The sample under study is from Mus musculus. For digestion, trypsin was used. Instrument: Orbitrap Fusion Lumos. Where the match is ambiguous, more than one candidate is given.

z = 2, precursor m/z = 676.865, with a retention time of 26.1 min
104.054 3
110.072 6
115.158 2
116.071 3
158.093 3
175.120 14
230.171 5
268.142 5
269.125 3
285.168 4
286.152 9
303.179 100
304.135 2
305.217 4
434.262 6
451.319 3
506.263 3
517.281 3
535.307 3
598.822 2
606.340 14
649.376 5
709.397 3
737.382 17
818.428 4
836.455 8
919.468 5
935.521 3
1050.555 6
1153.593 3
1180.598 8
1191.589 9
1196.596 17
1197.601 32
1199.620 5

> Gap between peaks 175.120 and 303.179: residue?
Gap 128.059: glutamine (Q), residue mass 128.059.

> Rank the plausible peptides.
  (tmtpro)-ETAMVVDQR, probability 0.99

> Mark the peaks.
104.054 = immonium M; 158.093 = y1-NH3+; 175.120 = y1+; 285.168 = y2-H2O+; 286.152 = y2-NH3+; 303.179 = y2+; 304.135 = TAM internal; 305.217 = intact tag; 434.262 = b1+; 517.281 = y4+; 535.307 = b2+; 606.340 = b3+; 737.382 = b4+; 818.428 = y7+; 836.455 = b5+; 919.468 = y8+; 935.521 = b6+; 1050.555 = b7+

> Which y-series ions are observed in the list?
y1, y2, y4, y7 and y8.

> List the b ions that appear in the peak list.
b1, b2, b3, b4, b5, b6 and b7.